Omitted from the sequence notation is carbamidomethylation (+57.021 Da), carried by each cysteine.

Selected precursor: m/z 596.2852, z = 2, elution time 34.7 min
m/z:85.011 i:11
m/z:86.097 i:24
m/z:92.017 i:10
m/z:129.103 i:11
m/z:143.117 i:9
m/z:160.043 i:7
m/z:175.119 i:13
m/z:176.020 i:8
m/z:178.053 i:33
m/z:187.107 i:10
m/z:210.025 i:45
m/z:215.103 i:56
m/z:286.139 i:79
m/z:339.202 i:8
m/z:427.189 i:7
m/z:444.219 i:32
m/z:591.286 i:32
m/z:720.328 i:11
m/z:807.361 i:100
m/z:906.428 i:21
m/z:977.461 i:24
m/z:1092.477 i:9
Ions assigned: y1 +R 175.119 | y4 +PGD 444.219 | y5 +F 591.286 | y6 +E 720.328 | y7 +S 807.361 | y8 +V 906.428 | y9 +A 977.461 | b2 +VD 215.103 | b3 +A 286.139 | y4-NH3 427.189 | a2 187.107
Candidate: VDAVSEFPGDR
Probability: 99%
Lower-ranked matches: none in contention
Modified residues: none; Elemental formula: C51H78N14O19; Calculated mass: 1190.5568 Da; Mass error: -0.8 ppm; Share of listed intensity explained: 69%; Bond coverage: 7 of 10; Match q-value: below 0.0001; Protein match: 6-deoxyerythronolide-B synthase (RAM_03155, A0A9R0NR57); Organism: Amycolatopsis mediterranei; Observed mass: 1190.556 Da; Order not shown by the fragments: V1-D2, P8-D10

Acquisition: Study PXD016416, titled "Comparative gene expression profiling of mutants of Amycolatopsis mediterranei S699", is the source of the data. organism=Amycolatopsis mediterranei S699. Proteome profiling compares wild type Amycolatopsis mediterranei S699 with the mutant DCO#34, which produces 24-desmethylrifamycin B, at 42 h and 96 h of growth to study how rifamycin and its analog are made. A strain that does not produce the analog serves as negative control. Recorded for this sample: material: cells. The proteins were cleaved with trypsin. Measured on Q Exactive.